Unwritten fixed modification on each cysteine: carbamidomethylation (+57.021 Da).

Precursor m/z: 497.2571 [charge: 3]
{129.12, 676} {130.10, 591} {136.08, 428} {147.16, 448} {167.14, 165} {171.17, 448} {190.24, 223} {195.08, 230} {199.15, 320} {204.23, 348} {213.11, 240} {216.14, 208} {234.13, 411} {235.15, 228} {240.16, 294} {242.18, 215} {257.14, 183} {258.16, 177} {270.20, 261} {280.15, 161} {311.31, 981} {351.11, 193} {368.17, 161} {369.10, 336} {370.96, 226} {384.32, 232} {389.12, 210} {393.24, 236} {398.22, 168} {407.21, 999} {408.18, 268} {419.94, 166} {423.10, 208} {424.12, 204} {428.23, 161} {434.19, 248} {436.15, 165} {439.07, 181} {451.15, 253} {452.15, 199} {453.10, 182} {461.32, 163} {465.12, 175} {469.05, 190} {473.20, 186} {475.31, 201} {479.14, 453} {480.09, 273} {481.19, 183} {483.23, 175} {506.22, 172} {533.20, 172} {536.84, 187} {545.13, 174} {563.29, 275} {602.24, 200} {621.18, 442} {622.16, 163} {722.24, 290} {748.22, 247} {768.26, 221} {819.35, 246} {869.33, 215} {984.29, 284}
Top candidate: RIHVDFCQSLSK (prob. 0.99)
Formula: C64H104N20O19S; Calculated monoisotopic mass: 1488.7507 Da; Precursor error: -0.8 ppm; Explained intensity: 43%; Backbone bonds with an ion: 8 of 11
Fragment annotation:
129.12 a1 or y1-18
136.08 b2(2+)
147.16 y1
204.23 b3(2+)
216.14 y2-18
234.13 y2
242.18 a2
270.20 b2
311.31 b5(2+)
389.12 b3-18
407.21 b3
408.18 b3 13C
434.19 y4
506.22 b4
621.18 b5
622.16 b5 13C
722.24 y6
768.26 b6
869.33 y7
984.29 y8

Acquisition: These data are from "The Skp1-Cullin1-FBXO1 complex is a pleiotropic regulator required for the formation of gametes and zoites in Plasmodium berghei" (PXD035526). Species of origin: Plasmodium berghei anka. The study examines the role of the SKP1/Cullin1/FBXO1 E3 ubiquitin ligase complex across Plasmodium berghei development. These runs are anti-HA co-immunoprecipitations of HA-tagged complex components (for example RBX1, SKP1, FBXO1, FBXL2, CDPK1) from purified gametocytes or ookinetes, compared with untagged wild-type controls, to identify interacting proteins. Experimental condition: strain: ANKA; extract: anti-HA co-immunoprecipitation. Fragment masses are of low resolution, good to about 0.5 m/z.